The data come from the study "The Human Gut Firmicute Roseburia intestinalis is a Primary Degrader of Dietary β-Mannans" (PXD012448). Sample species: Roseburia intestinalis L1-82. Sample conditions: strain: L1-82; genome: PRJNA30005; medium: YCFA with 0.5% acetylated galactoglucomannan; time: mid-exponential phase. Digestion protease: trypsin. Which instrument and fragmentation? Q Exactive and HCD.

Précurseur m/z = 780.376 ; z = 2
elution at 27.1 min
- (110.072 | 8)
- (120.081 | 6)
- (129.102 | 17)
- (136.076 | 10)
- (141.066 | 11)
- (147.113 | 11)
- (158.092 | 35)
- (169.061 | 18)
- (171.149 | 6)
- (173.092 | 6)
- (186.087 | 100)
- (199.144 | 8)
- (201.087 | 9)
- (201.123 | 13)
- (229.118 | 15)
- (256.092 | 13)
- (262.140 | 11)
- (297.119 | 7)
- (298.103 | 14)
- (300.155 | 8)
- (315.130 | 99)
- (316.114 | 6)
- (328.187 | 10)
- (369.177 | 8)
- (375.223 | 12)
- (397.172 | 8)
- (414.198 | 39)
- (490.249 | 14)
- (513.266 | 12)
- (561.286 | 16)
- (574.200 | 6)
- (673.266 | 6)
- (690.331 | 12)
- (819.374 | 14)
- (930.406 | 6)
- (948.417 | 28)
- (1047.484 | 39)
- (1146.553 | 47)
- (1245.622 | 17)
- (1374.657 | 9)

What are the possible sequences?
NAEVVVEEEADLDK, probability 0.99

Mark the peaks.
[(129.102, "y_1-H2O+"), (147.113, "y_1+"), (158.092, "a_2+"), (169.061, "b_2-NH3+"), (171.149, "internal-VV-CO"), (173.092, "internal-AE-CO"), (186.087, "b_2+"), (199.144, "internal-VV"), (201.087, "internal-AE"), (201.123, "internal-EV-CO"), (229.118, "internal-EV"), (262.140, "y_2+"), (297.119, "b_3-H2O+"), (298.103, "b_3-NH3+"), (300.155, "internal-AEV"), (315.130, "b_3+"), (316.114, "internal-EAD"), (328.187, "internal-EVV"), (375.223, "y_3+"), (397.172, "b_4-NH3+"), (414.198, "b_4+"), (490.249, "y_4+"), (513.266, "b_5+"), (561.286, "y_5+"), (690.331, "y_6+"), (819.374, "y_7+"), (930.406, "y_8-H2O+"), (948.417, "y_8+"), (1047.484, "y_9+"), (1146.553, "y_10+"), (1245.622, "y_11+"), (1374.657, "y_12+")]

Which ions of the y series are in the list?
y1, y2, y3, y4, y5, y6, y7, y8, y9, y10, y11 and y12.